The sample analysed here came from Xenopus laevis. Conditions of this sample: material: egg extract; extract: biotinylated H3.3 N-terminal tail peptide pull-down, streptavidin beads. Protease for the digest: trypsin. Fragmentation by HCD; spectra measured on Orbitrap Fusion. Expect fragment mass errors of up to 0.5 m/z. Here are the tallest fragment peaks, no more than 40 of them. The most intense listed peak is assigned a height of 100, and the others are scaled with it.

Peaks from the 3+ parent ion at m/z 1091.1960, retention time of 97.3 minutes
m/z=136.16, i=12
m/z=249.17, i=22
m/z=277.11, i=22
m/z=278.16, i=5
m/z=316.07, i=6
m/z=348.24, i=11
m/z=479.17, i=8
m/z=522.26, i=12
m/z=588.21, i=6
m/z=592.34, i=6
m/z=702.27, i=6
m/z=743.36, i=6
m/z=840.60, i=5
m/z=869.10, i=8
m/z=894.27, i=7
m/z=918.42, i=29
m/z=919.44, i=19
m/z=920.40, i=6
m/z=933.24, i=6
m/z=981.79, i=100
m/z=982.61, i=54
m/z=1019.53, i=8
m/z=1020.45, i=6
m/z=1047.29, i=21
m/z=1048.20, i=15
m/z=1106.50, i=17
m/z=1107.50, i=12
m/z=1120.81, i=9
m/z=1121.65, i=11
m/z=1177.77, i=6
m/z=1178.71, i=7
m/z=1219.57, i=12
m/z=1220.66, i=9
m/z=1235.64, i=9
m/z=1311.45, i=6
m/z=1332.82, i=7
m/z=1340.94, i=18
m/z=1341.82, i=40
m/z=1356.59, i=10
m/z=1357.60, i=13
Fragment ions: 522.26 is y4, 918.42 is y8, 1019.53 is y9, 1106.50 is y10, 1219.57 is y11, 1356.59 is y12, 840.60 is y15^2, 869.10 is y16^2, 933.24 is y18^2, 981.79 is y19^2, 1047.29 is y20^2, 1120.81 is y21^2, 1340.94 is y25^2, 894.27 is y25^3, 277.11 is b2, 348.24 is b3, 592.34 is b5, 249.17 is a2, 136.16 is imm. Y, 919.44 is y8 isotope, 1020.45 is y9 isotope, 1107.50 is y10 isotope, 1220.66 is y11 isotope
Call: IYAEDPDNNFMPGAGPLLHLSTPPSDVFTR [0.99]
Formula: C147H219N37O46S
Calculated mass: 3270.5656 Da
Bond coverage: 15 of 29
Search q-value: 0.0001
Measured neutral mass: 3270.566 Da
Order not shown by the fragments: I1-Y2, E4-D5, P6-N9, G13-A14, P16-L18, P23-D26, V27-R30